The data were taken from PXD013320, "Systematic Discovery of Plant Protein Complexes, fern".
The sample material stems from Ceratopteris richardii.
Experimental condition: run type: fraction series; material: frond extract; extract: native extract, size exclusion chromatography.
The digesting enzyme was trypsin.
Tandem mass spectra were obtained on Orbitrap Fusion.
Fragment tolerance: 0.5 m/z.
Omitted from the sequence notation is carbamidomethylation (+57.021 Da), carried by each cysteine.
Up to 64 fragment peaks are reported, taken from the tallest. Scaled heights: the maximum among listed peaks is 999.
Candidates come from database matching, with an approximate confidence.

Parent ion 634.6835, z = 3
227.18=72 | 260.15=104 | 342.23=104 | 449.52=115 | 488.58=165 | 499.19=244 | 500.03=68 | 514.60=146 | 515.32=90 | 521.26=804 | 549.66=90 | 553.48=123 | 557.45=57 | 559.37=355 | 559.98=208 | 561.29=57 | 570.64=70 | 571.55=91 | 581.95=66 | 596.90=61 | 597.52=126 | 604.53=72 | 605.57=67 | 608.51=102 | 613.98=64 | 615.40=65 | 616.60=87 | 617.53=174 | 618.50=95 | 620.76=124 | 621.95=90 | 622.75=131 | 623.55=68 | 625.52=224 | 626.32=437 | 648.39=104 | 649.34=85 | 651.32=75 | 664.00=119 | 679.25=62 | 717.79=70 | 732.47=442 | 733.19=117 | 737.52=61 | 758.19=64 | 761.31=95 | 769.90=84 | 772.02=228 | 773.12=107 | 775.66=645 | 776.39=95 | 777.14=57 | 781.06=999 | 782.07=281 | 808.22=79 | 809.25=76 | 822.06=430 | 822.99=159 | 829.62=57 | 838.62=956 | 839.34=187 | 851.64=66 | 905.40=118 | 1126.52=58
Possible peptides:
- IIDPHTVEVHLTTGEIK, confident
Mods: none; Formula: C85H140N22O27; Monoisotopic mass: 1901.0258 Da; Order not fixed by the main ion series: T6-V7, V9-H10, T12-E15, I16-K17
What each peak is:
227.18: b2+
260.15: y2+
342.23: b3+
499.19: y9++
521.26: y14+++
559.37: y15+++
571.55: b10++
604.53: y11-H2O++
648.39: y6+
664.00: y12++
732.47: y13++
761.31: y7+
772.02: y14-H2O++
776.39: b7+
781.06: y14++
822.06: b15++
829.62: y15-H2O++
838.62: y15++
905.40: b8+
1126.52: y10+